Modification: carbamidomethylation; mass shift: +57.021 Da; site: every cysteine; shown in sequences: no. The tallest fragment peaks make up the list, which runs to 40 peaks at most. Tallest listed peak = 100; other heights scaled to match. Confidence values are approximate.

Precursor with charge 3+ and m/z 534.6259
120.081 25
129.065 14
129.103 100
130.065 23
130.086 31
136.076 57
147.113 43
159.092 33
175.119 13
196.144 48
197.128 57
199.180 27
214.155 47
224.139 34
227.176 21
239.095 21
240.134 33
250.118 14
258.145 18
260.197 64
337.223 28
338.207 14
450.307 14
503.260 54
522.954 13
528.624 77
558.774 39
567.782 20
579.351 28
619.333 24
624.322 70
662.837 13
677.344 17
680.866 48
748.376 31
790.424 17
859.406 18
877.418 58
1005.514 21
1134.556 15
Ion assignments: y1+ at 147.113, y2+ at 260.197, y5+ at 619.333, y6+ at 748.376, y7+ at 877.418, y8+ at 1005.514, y8++ at 503.260, y9+ at 1134.556, y9++ at 567.782, y10++ at 624.322, y11++ at 680.866, y1-H2O+ at 129.103, y1-NH3+ at 130.086, y7-H2O+ at 859.406, y9-H2O++ at 558.774, b2-H2O+ at 224.139, b3-H2O+ at 337.223, b3-NH3+ at 338.207, b4-H2O+ at 450.307, b5-H2O+ at 579.351, b11-H2O++ at 662.837, a2+ at 214.155, precursor-H2O+++ at 528.624, II-CO internal at 199.180, II internal at 227.176, EK-H2O internal at 240.134, EK internal at 258.145
What it could be:
* QIILEKEETEELK | 0.99
Formula: C70H120N16O26
Precursor error: -0.1 ppm
Intensity explained: 74%
Protein match: X-ray repair cross-complementing protein 6 (XRCC6, P12956)
Stretches of unproven order: Q1-I2, T9-E11

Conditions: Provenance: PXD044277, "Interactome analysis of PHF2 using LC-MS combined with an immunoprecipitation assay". The sample was sourced from Homo sapiens. Sample conditions: strain: HepG2; material: cells; genotype: overexpression of Flag/SBP-tagged PHF2; extract: anti-Flag affinity pull-down; treatment: bait: Flag/SBP-PHF2. Digestion of the proteins employed trypsin. MS2 spectra: HCD, acquired on Q Exactive.